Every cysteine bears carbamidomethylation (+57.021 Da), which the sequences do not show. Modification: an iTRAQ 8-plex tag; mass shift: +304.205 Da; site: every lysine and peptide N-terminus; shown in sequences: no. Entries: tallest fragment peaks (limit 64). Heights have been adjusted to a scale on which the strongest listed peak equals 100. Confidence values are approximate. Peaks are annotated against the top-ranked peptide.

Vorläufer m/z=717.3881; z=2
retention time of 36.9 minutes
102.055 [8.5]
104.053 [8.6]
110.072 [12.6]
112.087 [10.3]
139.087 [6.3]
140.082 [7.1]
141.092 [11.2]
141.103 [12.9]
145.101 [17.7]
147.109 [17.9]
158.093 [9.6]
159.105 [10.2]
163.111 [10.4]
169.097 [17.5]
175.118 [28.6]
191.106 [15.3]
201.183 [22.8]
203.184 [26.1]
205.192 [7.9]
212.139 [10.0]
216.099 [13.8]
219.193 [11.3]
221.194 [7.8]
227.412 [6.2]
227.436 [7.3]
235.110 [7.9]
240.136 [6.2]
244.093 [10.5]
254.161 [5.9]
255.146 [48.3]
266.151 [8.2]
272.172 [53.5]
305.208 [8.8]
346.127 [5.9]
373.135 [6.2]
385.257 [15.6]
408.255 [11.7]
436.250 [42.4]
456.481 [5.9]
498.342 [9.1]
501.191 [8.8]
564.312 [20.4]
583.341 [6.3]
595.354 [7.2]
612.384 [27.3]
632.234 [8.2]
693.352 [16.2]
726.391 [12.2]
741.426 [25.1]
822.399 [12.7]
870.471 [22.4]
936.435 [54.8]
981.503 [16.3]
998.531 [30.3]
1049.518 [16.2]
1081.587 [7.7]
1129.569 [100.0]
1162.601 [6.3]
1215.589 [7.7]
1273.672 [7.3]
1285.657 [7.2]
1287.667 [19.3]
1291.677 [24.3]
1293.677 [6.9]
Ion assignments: 102.055 -> imm E, 104.053 -> imm M, 112.087 -> imm R-NH3, 158.093 -> y1-NH3, 175.118 -> y1, 216.099 -> int(EN-CO), 244.093 -> int(EN), 254.161 -> y2-H2O, 255.146 -> y2-NH3, 272.172 -> y2, 373.135 -> int(EEN), 385.257 -> y3, 408.255 -> a1, 436.250 -> b1, 498.342 -> y4, 501.191 -> int(QEEN), 564.312 -> b2, 595.354 -> y5-NH3, 612.384 -> y5, 693.352 -> b3, 741.426 -> y6, 822.399 -> b4, 870.471 -> y7, 936.435 -> b5, 981.503 -> y8-NH3, 998.531 -> y8, 1049.518 -> b6, 1162.601 -> b7
Proposed sequence: MQEENIIPR
Confidence: 0.99
Competing matches: none
Chemical formula: C54[13C]7H104N17[15N]O19S
Theoretical neutral mass: 1432.7651 Da
Precursor error: -2.4 ppm
Matched intensity: 53%
Bonds covered: 8 of 8
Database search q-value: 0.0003
Source protein: Leucine-rich PPR motif-containing protein, mitochondrial (LRPPRC, A0A452FEX5)
Location: 979-987
Protein's organism: Capra hircus
Residues whose order the peaks leave open: none

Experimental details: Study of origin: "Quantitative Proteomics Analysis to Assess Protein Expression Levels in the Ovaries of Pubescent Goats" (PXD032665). The sample originates from Capra hircus. Ovarian proteins extracted, trypsin digested, iTRAQ labelled and pooled; Easy-nLC 1200 C18 nano-LC (60 min gradient) coupled to Orbitrap Exploris 480, nano-ESI positive, data-dependent acquisition with HCD. Recorded for this sample: strain: Anhui white goat; material: ovary; itraq mix: prepubertal and pubertal ovaries. Cleavage enzyme: trypsin.